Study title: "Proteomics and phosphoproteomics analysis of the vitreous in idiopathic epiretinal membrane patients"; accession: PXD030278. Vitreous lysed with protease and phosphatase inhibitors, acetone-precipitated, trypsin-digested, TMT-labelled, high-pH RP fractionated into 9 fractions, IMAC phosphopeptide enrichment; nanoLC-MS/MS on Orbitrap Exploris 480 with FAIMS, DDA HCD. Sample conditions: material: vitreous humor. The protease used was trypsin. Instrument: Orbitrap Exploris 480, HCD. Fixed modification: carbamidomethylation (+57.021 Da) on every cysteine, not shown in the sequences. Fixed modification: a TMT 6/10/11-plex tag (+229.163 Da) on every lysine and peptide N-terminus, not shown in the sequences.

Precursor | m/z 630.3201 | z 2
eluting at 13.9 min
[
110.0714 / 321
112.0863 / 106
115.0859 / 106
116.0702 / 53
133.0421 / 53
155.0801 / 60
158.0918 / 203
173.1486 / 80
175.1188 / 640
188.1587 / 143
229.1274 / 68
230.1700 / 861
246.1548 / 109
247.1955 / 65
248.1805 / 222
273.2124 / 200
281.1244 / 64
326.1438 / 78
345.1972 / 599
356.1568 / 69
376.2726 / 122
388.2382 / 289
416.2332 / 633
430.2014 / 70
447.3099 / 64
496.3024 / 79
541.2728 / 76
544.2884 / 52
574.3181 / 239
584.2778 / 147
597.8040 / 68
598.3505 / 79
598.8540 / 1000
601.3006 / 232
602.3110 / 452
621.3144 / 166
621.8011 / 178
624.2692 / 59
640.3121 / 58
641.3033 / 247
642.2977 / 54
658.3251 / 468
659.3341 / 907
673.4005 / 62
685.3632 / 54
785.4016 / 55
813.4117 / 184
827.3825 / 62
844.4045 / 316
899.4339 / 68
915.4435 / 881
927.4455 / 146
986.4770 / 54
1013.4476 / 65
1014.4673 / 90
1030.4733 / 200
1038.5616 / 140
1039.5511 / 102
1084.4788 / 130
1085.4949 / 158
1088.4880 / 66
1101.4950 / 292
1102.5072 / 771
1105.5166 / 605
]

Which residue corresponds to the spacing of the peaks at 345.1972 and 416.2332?
Observed difference: 71.0360. Matching residue: alanine (A). Residue mass: 71.0371.

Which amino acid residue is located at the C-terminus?
Arginine, i.e. R.

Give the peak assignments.
175.12 y1, 246.15 y2, 601.30 y6, 658.33 y7, 844.40 y8, 915.44 y9, 345.20 b1, 416.23 b2, 602.31 b3, 659.33 b4, 813.41 b6, 927.45 b7, 1014.47 b8, 158.09 y1-NH3, 229.13 y2-NH3, 430.20 y4-NH3, 584.28 y6-NH3, 640.31 y7-H2O, 641.30 y7-NH3, 827.38 y8-NH3, 388.24 a2, 574.32 a3, 621.31 prec-H2O^2, 621.80 prec-NH3^2, 155.08 int. GP, 326.14 int. GPGN, 356.16 int. PGNS, 112.09 Imm-R-NH3, 230.17 intact tag

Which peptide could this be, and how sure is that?
DAWGPGNSAR
Posterior probability: 0.99

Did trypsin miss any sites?
Zero missed sites.

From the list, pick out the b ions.
b1, b2, b3, b4, b6, b7 and b8.